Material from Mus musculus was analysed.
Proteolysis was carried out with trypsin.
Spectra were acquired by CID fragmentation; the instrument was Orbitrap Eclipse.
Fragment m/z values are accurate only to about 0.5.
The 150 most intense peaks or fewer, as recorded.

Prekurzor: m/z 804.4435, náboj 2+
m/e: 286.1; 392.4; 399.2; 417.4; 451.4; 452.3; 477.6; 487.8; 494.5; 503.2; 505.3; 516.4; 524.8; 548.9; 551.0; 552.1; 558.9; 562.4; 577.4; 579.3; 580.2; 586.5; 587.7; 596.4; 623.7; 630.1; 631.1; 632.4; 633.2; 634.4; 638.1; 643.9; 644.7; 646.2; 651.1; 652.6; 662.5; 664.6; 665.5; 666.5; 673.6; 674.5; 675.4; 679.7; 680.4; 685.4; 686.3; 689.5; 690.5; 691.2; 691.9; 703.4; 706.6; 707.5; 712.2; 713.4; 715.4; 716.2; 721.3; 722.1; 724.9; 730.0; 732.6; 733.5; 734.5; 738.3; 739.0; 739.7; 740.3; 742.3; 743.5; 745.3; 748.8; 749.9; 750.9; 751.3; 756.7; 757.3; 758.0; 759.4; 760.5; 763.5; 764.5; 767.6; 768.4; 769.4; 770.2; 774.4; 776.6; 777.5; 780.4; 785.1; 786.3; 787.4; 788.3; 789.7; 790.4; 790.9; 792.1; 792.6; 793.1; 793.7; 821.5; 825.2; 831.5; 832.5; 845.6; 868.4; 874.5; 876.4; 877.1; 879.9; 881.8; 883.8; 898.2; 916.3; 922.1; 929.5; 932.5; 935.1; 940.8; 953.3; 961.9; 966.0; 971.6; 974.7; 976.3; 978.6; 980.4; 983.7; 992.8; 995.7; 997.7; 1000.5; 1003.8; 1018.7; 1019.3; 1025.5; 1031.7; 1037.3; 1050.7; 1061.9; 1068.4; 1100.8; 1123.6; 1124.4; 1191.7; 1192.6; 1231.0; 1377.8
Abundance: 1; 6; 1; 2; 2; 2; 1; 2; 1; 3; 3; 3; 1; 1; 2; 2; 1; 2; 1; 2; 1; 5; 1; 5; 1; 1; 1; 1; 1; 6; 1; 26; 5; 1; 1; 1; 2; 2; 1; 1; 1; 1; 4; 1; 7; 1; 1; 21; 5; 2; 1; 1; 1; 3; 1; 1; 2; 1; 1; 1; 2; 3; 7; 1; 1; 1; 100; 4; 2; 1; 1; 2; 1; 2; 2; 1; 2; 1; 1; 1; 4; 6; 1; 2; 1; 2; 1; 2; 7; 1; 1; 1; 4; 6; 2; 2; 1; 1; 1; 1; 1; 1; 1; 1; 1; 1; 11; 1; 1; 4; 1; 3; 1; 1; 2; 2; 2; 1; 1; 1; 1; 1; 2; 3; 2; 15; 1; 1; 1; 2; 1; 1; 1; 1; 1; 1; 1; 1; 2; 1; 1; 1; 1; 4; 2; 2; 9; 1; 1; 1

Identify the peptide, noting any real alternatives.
{"(tmtpro)-SLQVLEGC(cam)WVL": 0.99}

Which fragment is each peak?
974.7 [b6] | 845.6 [b5] | 1191.7 [b8] | 732.6 [b4] | 634.4 [y5] | 392.4 [b1] | 763.5 [y6] | 876.4 [y7] | 505.3 [b2] | 1031.7 [b7] | 733.5 [b4 M+1] | 764.5 [y6 M+1] | 1192.6 [b8 M+1]

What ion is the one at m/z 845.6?
m/z 845.6 is due to b5, that is, the first 5 residues (SLQVL), charge 1+.

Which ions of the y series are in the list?
y5, y6 and y7.